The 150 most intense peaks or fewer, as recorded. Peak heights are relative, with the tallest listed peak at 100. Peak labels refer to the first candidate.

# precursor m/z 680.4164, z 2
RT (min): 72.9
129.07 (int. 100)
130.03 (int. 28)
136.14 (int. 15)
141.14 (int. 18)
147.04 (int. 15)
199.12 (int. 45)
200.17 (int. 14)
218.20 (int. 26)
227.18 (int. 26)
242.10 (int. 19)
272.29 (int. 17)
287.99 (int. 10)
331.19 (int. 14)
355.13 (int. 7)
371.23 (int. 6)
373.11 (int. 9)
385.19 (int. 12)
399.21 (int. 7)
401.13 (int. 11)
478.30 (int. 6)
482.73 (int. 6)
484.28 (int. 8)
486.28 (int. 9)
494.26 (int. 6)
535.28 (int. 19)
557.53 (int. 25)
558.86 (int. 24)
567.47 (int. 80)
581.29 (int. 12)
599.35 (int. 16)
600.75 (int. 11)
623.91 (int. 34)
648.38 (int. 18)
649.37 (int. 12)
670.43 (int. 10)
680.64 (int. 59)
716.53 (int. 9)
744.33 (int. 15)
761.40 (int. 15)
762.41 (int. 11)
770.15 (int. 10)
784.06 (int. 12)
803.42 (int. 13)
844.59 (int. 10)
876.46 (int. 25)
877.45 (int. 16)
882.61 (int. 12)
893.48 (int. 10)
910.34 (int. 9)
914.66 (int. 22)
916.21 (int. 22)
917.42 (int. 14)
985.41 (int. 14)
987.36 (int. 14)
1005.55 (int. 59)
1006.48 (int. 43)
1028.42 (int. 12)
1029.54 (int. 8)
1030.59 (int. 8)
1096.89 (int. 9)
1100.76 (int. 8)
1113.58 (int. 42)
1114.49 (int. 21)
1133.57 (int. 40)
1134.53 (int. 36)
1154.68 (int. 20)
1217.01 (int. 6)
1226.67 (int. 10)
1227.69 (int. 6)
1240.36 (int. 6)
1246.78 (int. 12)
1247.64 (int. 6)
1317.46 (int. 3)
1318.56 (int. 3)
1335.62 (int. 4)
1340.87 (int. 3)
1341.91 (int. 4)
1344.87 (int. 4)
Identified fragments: 147.04 -> y(1); 218.20 -> y(2); 331.19 -> y(3); 478.30 -> y(4); 535.28 -> y(5); 648.38 -> y(6); 761.40 -> y(7); 876.46 -> y(8); 1005.55 -> y(9); 1133.57 -> y(10); 567.47 -> y(10)²⁺; 1246.78 -> y(11); 623.91 -> y(11)²⁺; 227.18 -> b(2); 355.13 -> b(3); 484.28 -> b(4); 599.35 -> b(5); 882.61 -> b(8); 1029.54 -> b(9); 129.07 -> y(1)-H2O; 494.26 -> y(9)-H2O²⁺; 581.29 -> b(5)-H2O; 199.12 -> a(2); 877.45 -> y(8) isotope; 1006.48 -> y(9) isotope; 1134.53 -> y(10) isotope; 1247.64 -> y(11) isotope
Best hit: ILKEDILGFLAK, high
Modifications: none; Chemical formula: C65H110N14O17; Theoretical neutral mass: 1358.8173 Da; Mass error: +0.7 ppm; Explained intensity: 51%; Backbone bonds with an ion: 11 of 11; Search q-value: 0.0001

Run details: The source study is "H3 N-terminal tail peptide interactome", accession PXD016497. Biological source: Xenopus laevis. The sample: material: egg extract; extract: biotinylated H3.3 N-terminal tail peptide pull-down, streptavidin beads. Protease: trypsin. The instrument in this experiment was Orbitrap Fusion; ions were fragmented by HCD. Fragment m/z values are accurate only to about 0.5.